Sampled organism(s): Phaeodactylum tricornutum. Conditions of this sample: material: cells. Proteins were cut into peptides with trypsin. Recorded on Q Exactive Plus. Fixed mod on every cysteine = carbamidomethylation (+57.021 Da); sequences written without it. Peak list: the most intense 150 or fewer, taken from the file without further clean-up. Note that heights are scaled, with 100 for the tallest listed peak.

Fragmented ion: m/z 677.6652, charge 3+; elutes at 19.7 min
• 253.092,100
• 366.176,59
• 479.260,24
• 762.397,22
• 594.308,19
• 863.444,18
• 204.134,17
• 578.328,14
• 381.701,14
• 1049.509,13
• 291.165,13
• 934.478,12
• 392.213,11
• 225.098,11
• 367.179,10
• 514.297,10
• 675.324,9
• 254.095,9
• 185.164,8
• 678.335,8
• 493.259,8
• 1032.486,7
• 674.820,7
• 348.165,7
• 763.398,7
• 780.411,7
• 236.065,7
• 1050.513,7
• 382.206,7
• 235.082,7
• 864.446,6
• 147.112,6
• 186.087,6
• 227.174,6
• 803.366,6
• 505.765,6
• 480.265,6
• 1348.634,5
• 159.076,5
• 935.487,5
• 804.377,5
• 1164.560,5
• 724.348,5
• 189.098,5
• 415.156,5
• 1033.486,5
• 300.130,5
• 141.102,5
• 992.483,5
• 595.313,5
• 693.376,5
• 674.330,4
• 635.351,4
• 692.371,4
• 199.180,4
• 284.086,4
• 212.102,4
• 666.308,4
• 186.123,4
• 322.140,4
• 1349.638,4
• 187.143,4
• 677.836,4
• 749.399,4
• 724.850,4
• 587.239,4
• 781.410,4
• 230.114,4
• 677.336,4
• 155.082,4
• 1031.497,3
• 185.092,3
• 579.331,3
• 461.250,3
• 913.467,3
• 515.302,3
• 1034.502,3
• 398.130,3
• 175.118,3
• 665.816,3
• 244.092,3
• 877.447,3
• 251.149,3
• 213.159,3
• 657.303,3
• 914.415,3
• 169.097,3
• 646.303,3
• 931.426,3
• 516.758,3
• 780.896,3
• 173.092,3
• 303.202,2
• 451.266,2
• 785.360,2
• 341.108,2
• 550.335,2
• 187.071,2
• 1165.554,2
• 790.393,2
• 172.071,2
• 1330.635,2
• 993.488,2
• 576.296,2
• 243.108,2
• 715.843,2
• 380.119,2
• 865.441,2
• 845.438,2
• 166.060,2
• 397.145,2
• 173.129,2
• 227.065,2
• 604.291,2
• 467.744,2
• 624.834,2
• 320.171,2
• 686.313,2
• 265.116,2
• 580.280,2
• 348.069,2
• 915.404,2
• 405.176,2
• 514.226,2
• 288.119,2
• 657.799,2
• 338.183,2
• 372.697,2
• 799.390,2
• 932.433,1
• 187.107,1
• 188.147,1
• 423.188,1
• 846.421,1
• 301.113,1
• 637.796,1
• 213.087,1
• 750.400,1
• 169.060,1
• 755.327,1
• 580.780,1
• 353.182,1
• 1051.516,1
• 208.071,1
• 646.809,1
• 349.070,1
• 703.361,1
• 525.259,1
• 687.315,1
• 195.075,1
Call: no confident match
Precursor neutral mass: 2029.974 Da